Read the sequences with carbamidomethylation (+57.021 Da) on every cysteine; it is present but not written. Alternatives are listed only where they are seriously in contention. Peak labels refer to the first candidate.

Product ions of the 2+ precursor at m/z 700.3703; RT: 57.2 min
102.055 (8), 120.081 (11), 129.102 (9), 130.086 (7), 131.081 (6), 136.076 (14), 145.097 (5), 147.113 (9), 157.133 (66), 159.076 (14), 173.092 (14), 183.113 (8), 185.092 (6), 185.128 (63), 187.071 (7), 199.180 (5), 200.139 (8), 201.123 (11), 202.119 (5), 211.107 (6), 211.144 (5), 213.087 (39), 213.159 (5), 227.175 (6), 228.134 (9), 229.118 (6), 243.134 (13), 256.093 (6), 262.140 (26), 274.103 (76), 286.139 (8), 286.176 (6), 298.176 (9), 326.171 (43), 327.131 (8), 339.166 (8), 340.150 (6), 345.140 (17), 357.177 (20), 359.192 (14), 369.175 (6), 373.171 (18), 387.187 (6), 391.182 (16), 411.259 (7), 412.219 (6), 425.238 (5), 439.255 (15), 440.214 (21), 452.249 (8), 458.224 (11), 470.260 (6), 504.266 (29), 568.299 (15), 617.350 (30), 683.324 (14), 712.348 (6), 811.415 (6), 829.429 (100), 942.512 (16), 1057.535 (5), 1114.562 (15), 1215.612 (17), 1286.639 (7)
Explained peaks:
imm(E)	102.055
y1-H2O	129.102
y1-NH3	130.086
internal-TG-CO	131.081
internal-AT-CO	145.097
y1	147.113
a2	157.133
internal-TG	159.076
internal-AT	173.092
internal-PD-CO	185.092
b2	185.128
internal-IL-CO	199.180
internal-DI-CO	201.123
internal-IP	211.144
internal-PD	213.087
internal-IL	227.175
internal-DI	229.118
internal-LE	243.134
internal-TGD-H2O	256.093
y2	262.140
internal-TGD	274.103
internal-GDI	286.139
b3	286.176
internal-DIP	326.171
internal-ATGD	345.140
y3-H2O	373.171
internal-TGDI	387.187
y3	391.182
internal-IPDI	439.255
b5-H2O	440.214
b5	458.224
y4	504.266
internal-PDILE	568.299
y5	617.350
internal-PDILED	683.324
y7-H2O	811.415
y7	829.429
y8	942.512
y9	1057.535
y10	1114.562
y11	1215.612
y12	1286.639
Possible identities:
1. IATGDIPDILEDK 99%
Modifications: none | Calculated monoisotopic mass: 1398.7242 Da | Error: +1.3 ppm | Share of listed intensity explained: 82% | Backbone bonds with an ion: 11 of 12 | Measured neutral mass: 1398.726 Da | Stretches of unproven order: P7-D8

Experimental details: Organism(s): Synechococcus elongatus PCC 7942 = FACHB-805. Sample details: strain: PCC 7942; material: isolated thylakoid membranes; genotype: wild type; medium: BG11; treatment: growth light (40 µmol photons m-2 s-1); time: 14 days. Peptides were produced with trypsin as the protease. Data acquired on Q Exactive.